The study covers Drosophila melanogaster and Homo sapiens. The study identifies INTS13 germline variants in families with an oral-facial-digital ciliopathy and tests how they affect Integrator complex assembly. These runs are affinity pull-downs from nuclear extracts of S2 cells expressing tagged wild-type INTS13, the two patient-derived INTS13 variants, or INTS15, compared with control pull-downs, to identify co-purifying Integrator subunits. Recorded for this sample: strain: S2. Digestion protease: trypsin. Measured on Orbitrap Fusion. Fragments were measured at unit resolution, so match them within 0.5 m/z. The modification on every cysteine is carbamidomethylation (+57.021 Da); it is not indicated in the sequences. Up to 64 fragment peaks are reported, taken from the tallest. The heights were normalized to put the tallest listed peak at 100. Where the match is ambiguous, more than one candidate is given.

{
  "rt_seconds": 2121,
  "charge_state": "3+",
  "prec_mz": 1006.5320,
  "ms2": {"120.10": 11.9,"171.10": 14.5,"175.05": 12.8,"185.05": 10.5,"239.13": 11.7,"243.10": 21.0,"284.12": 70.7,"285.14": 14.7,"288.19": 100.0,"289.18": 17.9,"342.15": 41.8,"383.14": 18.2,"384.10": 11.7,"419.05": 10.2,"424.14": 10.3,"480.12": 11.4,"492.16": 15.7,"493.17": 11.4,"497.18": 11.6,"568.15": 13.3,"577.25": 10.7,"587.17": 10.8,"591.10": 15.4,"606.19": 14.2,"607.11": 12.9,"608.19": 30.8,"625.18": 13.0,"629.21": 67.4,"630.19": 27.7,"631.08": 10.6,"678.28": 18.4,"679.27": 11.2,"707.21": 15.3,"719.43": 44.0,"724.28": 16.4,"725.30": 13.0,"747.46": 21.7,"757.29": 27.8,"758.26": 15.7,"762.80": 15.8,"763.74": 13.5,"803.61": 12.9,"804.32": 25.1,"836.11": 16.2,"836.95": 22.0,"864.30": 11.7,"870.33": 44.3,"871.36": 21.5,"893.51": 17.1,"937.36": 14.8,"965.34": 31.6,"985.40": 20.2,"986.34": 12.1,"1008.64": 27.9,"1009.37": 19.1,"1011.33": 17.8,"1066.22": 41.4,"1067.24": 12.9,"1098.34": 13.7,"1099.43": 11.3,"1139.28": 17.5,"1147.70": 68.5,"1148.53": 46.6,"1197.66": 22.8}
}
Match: LHIQNPSFSQINNLVSTIM[Oxidation]SVSTTTLR
Probability: 0.90
Could also be: none
Modified residues: oxidation on M19; Monoisotopic mass: 3016.5652 Da; Explained intensity: 20%; Cleavages seen: 10 of 26; From protein: Tubulin gamma-1 chain (gammaTub23C, P23257); Residues: 218-244; Protein's organism: Drosophila melanogaster; Measured neutral mass: 3016.574 Da
Marked peaks: 120.10 is imm(F), 175.05 is y1, 288.19 is y2, 492.16 is b4, 606.19 is b5, 678.28 is y6, 747.46 is b13++, 762.80 is y14++, 804.32 is b14++, 864.30 is y8, 937.36 is b8, 1011.33 is y9